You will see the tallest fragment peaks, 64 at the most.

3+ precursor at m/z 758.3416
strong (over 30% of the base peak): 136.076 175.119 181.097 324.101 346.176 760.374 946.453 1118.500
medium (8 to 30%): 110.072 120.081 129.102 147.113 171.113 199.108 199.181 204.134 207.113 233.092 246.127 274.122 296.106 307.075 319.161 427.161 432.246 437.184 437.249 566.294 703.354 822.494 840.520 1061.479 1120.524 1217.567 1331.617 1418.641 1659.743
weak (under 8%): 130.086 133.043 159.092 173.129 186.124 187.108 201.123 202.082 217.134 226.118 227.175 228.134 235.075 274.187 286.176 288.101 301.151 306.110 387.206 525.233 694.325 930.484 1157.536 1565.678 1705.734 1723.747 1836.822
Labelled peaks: imm. H 110.072 | imm. C(cam) 133.043 | imm. Y 136.076 | imm. W 159.092 | int. LG 171.113 | y1 175.119 | int. LL-CO 199.181 | int. SN 202.082 | int. LL 227.175 | int. M[Oxidation]S 235.075 | int. C[Carbamidomethyl]L-CO 246.127 | int. C[Carbamidomethyl]L 274.122 | y2 274.187 | int. GTM[Oxidation]-H2O 288.101 | a2 296.106 | int. SNV 301.151 | int. GTM[Oxidation] 306.110 | b2 324.101 | int. C[Carbamidomethyl]LL 387.206 | b3 437.184 | y3 437.249 | y4 566.294 | y5 703.354 | y6 760.374 | y7 946.453 | y8 1061.479 | y9 1118.500 | y10 1217.567 | y11 1331.617 | y12 1418.641 | y13 1565.678 | y15-CH4SO 1659.743 | y15-H2O 1705.734 | y15 1723.747 | y16 1836.822
Proposed peptide: YC[Carbamidomethyl]LLGTM[Oxidation]SNVGDWGHEYVR (0.99)
Theoretical neutral mass: 2272.0041 Da; Precursor error: -0.5 ppm; Explained intensity: 65%; Bonds covered: 16 of 18; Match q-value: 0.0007; Observed mass: 2272.003 Da

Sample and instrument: The study covers Spodoptera frugiperda and Trichoplusia ni. The sample: strain: Sf21; material: cells; extract: tryptic peptides, high pH reversed-phase prefractionated; method: MaxQuant Andromeda peak list, HCD FTMS. Enzyme: trypsin. Fragments with a clear isotope pattern were recalculated as singly charged ions.